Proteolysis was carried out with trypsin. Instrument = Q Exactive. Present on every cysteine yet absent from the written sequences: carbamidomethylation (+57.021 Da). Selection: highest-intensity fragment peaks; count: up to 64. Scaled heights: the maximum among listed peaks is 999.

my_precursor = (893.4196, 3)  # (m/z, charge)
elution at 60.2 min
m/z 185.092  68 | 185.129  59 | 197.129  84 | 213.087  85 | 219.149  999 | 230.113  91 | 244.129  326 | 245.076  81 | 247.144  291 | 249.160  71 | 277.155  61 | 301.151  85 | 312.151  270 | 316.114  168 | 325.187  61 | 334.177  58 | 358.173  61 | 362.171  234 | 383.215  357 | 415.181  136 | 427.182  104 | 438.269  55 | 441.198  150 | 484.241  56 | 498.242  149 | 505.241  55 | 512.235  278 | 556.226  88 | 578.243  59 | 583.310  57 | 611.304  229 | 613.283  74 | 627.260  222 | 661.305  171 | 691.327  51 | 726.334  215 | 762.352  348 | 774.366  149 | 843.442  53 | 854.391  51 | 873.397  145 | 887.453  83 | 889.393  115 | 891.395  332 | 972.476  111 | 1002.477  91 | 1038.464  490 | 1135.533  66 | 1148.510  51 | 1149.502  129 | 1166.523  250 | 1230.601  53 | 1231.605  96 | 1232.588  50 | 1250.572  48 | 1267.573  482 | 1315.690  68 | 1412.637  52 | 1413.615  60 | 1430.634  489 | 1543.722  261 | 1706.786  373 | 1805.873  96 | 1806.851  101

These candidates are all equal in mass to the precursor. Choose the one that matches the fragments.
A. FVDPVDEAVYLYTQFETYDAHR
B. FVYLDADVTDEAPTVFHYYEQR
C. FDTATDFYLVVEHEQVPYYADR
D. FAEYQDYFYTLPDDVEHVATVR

Best fit: A

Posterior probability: 99%
Interpreted peaks: 219.149 is a2 | 1038.464 is y8 | 1430.634 is y11 | 1267.573 is y10 | 1706.786 is y13 | 383.215 is y3 | 762.352 is y6 | 891.395 is y7 | 247.144 is b2 | 512.235 is internal PVDEA | 1543.722 is y12 | 1166.523 is y9 | 362.171 is b3 | 611.304 is internal PVDEAV | 661.305 is y5 | 316.114 is internal DEA | 441.198 is internal PVDE | 498.242 is y4 | 873.397 is b8 | 415.181 is internal VDEA | 1149.502 is y9-NH3 | 972.476 is b9 | 427.182 is internal DPVD | 230.113 is internal TQ | 213.087 is internal DP | 197.129 is internal PV | 245.076 is internal DE | 249.160 is internal YL-CO | 185.092 is internal DP-CO | 1135.533 is b10 | 277.155 is internal YL | 1413.615 is y11-NH3 | 334.177 is a3 | 1230.601 is b11-H2O | 1148.510 is y9-H2O